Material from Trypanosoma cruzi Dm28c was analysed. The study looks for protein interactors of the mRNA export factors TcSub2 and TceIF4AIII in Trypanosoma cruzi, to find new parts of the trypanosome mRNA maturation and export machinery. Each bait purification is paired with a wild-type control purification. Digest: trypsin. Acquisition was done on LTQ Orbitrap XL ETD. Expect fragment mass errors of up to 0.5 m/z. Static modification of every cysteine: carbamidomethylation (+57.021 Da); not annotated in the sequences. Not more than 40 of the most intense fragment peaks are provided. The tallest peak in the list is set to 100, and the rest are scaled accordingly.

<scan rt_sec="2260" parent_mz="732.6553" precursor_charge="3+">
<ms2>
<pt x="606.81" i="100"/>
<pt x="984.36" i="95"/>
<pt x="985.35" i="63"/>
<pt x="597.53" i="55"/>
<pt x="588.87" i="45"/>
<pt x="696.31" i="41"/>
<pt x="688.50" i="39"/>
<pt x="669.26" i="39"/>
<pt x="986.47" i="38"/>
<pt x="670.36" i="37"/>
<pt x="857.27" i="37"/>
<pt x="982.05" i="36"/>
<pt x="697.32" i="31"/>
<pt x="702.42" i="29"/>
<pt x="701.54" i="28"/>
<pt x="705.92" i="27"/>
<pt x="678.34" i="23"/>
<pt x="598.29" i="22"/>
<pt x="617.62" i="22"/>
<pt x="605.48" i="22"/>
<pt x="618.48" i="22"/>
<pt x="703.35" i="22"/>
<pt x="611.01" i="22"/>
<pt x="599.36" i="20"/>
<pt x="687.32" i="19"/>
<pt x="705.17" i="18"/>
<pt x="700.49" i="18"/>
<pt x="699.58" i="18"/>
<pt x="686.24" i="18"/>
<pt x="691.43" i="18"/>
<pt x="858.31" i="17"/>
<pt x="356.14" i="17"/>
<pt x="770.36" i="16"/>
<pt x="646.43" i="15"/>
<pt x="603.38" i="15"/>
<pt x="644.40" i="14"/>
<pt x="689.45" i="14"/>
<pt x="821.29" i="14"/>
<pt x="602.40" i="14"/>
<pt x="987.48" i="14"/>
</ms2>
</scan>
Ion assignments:
- 669.26: y5
- 770.36: y6 +T
- 857.27: y7 +S
- 606.81: y10^2 +PEE
- 696.31: b6
- 984.36: b9 +SSN
- 982.05: b17^2
- 678.34: b6-H2O
- 858.31: y7 isotope
- 985.35: b9 isotope
Leading candidate: (pyro)-QVREEASSNPEESTCQFSK
Confidence: fairly confident
Elemental formula: C89H138N26O37S
Theoretical neutral mass: 2194.9437 Da
Matched intensity: 40%
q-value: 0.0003
Taxon: Trypanosoma cruzi
Observed mass: 2194.944 Da
Order not fixed by the main ion series: Q1-A6, S7-N9, P10-E12, C15-F17, S18-K19